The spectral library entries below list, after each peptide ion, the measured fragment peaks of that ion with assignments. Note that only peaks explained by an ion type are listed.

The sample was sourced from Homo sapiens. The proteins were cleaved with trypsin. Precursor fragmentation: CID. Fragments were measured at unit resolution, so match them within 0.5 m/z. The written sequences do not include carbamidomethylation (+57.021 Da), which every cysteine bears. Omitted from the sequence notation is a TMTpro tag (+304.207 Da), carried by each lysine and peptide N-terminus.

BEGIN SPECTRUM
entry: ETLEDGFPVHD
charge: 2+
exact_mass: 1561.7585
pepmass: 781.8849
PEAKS
271.13 | 24 <y2>,
370.24 | 2 <y3>,
434.32 | 7 <b1>,
467.24 | 40 <y4>,
517.38 | 2 <b2-H2O>,
535.36 | 4 <b2>,
614.24 | 6 <y5>,
620.36 | 2 <a3>,
648.39 | 13 <b3>,
649.38 | 5 <b3 M+1>,
653.34 | 3 <y6-H2O>,
671.32 | 38 <y6>,
672.30 | 7 <y6 M+1>,
715.36 | 40 <b10++>,
749.49 | 7 <a4>,
772.88 | 23 <p-H2O++>,
874.41 | 3 <b5-H2O>,
892.50 | 67 <b5>,
893.49 | 11 <b5 M+1>,
915.38 | 3 <y8>,
949.52 | 19 <b6>,
1028.51 | 3 <y9>,
1068.63 | 17 <a7>,
1078.55 | 5 <b7-H2O>,
1096.63 | 100 <b7>,
1097.56 | 23 <b7 M+1>,
1193.64 | 5 <b8>,
1264.76 | 2 <a9>,
1274.68 | 3 <b9-H2O>,
1292.74 | 58 <b9>,
1293.70 | 16 <b9 M+1>
END SPECTRUM
P(correct): 99%